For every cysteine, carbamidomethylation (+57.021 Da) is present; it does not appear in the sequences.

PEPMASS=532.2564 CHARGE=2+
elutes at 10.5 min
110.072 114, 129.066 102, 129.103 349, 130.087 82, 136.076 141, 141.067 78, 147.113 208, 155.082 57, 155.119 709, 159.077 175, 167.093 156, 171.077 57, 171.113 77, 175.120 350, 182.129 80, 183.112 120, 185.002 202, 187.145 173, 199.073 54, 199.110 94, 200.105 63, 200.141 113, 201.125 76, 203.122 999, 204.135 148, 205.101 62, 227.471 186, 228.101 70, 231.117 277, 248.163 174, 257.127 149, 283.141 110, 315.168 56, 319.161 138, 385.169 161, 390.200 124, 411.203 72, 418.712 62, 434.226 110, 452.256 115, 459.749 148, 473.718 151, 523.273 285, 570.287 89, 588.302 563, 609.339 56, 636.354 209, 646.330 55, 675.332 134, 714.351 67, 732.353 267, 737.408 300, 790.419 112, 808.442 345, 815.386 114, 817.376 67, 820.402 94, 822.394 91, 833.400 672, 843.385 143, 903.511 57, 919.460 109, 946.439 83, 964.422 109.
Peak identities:
m/z 147.113: y1 +K
m/z 204.135: y2 +G
m/z 319.161: y3 +D
m/z 390.200: y4 +A
m/z 588.302: y6 +PT
m/z 675.332: y7 +S
m/z 732.353: y8 +G
m/z 833.400: y9 +T
m/z 231.117: b2 +VM
m/z 129.103: y1-H2O
m/z 130.087: y1-NH3
m/z 570.287: y6-H2O
m/z 815.386: y9-H2O
m/z 946.439: y10-H2O
m/z 473.718: y10-H2O++
m/z 203.122: a2
First choice: VMTGSPTADGK 99%
Modifications: none
Theoretical neutral mass: 1062.5016 Da
Precursor mass error: -3.1 ppm
Intensity explained: 40%
Backbone bonds with an ion: 8 of 10
Order not shown by the fragments: V1-M2, P6-T7
Another precursor seems to contribute: GAQATLSSTTK [z=2] - b2 129.066, y2 248.163, b3 257.127, y5 523.273, y6 636.354, y7 737.408, y8 808.442

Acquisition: Digested with trypsin. Setup: Q Exactive HF, HCD.